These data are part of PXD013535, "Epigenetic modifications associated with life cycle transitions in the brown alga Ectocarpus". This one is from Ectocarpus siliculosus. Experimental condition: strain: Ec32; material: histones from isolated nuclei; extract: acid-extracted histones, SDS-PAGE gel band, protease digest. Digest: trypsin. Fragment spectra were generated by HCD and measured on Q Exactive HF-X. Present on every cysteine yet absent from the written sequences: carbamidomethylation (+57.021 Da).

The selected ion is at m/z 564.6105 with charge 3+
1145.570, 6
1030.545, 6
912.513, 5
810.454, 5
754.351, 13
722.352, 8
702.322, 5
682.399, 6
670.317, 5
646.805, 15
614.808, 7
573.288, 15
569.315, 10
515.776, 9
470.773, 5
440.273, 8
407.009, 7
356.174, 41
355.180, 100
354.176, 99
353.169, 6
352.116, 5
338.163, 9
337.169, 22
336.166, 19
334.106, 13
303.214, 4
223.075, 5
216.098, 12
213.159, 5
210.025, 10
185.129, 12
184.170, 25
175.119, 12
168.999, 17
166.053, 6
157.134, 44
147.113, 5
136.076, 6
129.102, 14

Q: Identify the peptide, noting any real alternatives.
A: AISQM[Oxidation]N[Deamidated]GYQIEHKR (0.99)

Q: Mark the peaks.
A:
136.08	Imm-Y
157.13	a2+
175.12	y1+
185.13	b2+
303.21	y2+
440.27	y3+
515.78	y8++
569.32	y4+
573.29	y9++
614.81	y10-CH4SO++
646.81	y10++
682.40	y5+
702.32	y11-NH3++
722.35	y12-CH4SO++
754.35	y12++
810.45	y6+
1030.55	y8+
1145.57	y9+

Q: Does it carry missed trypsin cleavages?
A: Cleavage was missed after K13, for a total of 1.